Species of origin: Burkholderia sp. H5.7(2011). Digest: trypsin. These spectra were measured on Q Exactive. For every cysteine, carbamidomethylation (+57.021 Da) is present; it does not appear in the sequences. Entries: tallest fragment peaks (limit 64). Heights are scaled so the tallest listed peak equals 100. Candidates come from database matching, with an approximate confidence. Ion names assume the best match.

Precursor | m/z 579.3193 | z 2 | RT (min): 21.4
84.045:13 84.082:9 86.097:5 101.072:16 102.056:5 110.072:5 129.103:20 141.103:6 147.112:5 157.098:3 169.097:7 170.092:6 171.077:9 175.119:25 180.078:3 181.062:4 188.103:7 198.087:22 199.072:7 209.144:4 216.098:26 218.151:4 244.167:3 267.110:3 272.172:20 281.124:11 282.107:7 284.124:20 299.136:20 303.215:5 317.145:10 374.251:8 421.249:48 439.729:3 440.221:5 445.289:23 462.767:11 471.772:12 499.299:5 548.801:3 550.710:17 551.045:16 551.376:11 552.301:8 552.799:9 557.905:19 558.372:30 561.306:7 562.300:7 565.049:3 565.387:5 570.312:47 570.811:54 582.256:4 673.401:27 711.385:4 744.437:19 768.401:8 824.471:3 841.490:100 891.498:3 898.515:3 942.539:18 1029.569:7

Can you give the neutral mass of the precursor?
The expression (m/z − 1.00728) × 2 evaluates to 1156.624 Da.

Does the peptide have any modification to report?
Negative.

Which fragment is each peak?
175.119 -> y1; 303.215 -> y2; 374.251 -> y3; 445.289 -> y4; 558.372 -> y5; 673.401 -> y6; 744.437 -> y7; 841.490 -> y8; 421.249 -> y8++; 942.539 -> y9; 471.772 -> y9++; 1029.569 -> y10; 216.098 -> b2; 317.145 -> b3; 824.471 -> y8-NH3; 462.767 -> y9-H2O++; 198.087 -> b2-H2O; 199.072 -> b2-NH3; 299.136 -> b3-H2O; 582.256 -> b6-H2O; 101.072 -> a1; 188.103 -> a2; 570.312 -> precursor-H2O++; 141.103 -> internal PA-CO; 169.097 -> internal PA; 284.124 -> internal PAD; 84.045 -> imm. Q-NH3; 84.082 -> imm. K-NH3; 86.097 -> imm. L/I; 570.811 -> precursor-H2O++ isotope

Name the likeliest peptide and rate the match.
QSTPADIAAKR
Est. probability: 99%

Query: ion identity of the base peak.
The peak at m/z 841.490 belongs to y8, i.e. the last 8 residues (PADIAAKR), charge 1+.

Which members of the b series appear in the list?
b2 and b3.